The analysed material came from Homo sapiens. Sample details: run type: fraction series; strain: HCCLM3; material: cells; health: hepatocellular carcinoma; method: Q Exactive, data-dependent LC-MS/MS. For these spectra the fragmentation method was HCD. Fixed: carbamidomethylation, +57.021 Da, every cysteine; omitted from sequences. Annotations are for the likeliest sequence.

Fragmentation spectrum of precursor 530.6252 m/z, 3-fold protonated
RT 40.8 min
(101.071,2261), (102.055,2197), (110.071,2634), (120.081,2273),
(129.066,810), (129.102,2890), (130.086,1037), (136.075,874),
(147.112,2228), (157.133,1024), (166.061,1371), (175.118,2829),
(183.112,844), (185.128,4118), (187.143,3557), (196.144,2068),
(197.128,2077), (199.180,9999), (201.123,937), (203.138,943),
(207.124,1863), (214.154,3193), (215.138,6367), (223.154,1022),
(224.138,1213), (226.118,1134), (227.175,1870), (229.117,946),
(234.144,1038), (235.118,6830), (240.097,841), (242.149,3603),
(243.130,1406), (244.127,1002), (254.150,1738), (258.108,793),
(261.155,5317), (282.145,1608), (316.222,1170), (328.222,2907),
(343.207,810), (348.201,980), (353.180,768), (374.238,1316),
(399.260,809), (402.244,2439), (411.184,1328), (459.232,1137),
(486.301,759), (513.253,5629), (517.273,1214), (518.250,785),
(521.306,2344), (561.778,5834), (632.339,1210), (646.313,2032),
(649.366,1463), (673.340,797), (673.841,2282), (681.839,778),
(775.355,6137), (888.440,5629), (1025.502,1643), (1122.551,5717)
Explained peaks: 199.180 = a2, 775.355 = y6, 561.778 = y9 2+, 1122.551 = y9, 513.253 = y8 2+, 888.440 = y7, 175.118 = y1, 110.071 = imm H, 402.244 = y3, 673.841 = y11-NH3 2+, 101.071 = imm Q, 102.055 = imm E, 646.313 = y5, 227.175 = b2, 1025.502 = y8, 517.273 = y4, 348.201 = int LPH, 343.207 = b6-NH3 2+, 673.340 = y11-H2O 2+
Candidates, best first:
1. LLQLPHIEEDNLR (prob. 99%)
Elemental formula: C70H116N20O22
Calculated mass: 1588.8573 Da
Organism: Homo sapiens
Observed mass: 1588.854 Da
Residues whose order the peaks leave open: Q3-L4, N11-L12